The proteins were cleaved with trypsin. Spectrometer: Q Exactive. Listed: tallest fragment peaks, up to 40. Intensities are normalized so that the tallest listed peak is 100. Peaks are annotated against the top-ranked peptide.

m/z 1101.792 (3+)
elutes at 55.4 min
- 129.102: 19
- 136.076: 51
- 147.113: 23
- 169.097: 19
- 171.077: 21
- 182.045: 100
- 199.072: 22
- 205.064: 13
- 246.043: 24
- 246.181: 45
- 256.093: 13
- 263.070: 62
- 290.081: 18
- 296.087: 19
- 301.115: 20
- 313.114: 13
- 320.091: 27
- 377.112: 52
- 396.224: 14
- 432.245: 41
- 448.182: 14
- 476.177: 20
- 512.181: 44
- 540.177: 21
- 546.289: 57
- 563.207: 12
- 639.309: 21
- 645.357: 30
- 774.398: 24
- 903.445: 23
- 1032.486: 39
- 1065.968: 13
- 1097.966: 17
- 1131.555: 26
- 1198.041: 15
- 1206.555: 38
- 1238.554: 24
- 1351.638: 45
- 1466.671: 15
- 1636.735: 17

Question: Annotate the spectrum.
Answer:
129.102	y(1)-H2O
136.076	Imm-Y
147.113	y(1)
169.097	PA internal
199.072	b(2)-CH4SO
205.064	M[Oxidation]G internal
246.181	y(2)
256.093	b(3)-CH4SO
263.070	b(2)
301.115	NGE internal
313.114	b(4)-CH4SO
320.091	b(3)
377.112	b(4)
396.224	NPAI internal
432.245	y(4)
476.177	b(5)-CH4SO
512.181	a(5)
540.177	b(5)
546.289	y(5)
563.207	b(6)-CH4SO
639.309	PAINQD internal
645.357	y(6)
774.398	y(7)
903.445	y(8)
1032.486	y(9)
1065.968	y(19)-CH4SO++
1097.966	y(19)++
1131.555	y(10)
1206.555	y(22)-CH4SO++
1238.554	y(22)++
1351.638	y(12)
1466.671	y(13)
1636.735	y(15)-CH4SO

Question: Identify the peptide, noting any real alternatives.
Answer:
- DM[Oxidation]GGYSSNPAINQDHSM[Oxidation]DGYVEEEVNGEVK (secure, 99%)

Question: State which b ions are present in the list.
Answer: b2, b3, b4 and b5.

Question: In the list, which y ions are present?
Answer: y1, y2, y4, y5, y6, y7, y8, y9, y10, y12, y13, y19 and y22.

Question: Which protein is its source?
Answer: Lipoprotein (TDE_0186, Q73RA5), residues 364 to 393.